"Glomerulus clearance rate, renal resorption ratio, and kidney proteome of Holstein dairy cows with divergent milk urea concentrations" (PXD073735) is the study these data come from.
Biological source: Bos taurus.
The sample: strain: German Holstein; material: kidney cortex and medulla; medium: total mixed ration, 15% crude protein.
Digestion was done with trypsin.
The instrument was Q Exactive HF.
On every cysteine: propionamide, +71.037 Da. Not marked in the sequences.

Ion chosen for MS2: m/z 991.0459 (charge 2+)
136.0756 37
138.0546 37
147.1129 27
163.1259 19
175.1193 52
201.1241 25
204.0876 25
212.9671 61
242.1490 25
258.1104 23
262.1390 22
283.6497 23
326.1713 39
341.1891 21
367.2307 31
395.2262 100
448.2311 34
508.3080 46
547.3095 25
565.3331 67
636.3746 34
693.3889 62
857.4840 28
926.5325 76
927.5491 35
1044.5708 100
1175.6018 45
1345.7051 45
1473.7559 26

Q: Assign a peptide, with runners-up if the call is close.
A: (pyro)-QLAVLGAGLMGAGIAQVSVDK
Reliability: very high, 99%

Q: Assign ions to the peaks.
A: 147.1129: y1; 242.1490: int LGA; 262.1390: y2; 367.2307: a4; 395.2262: b4; 508.3080: b5; 547.3095: y5; 565.3331: b6; 636.3746: b7; 693.3889: b8; 926.5325: y20-H2O^2; 1044.5708: y11; 1175.6018: y12; 1345.7051: y14; 1473.7559: y16

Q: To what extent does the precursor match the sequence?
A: Calculated m/z 991.0430 implies an error of +3.0 ppm.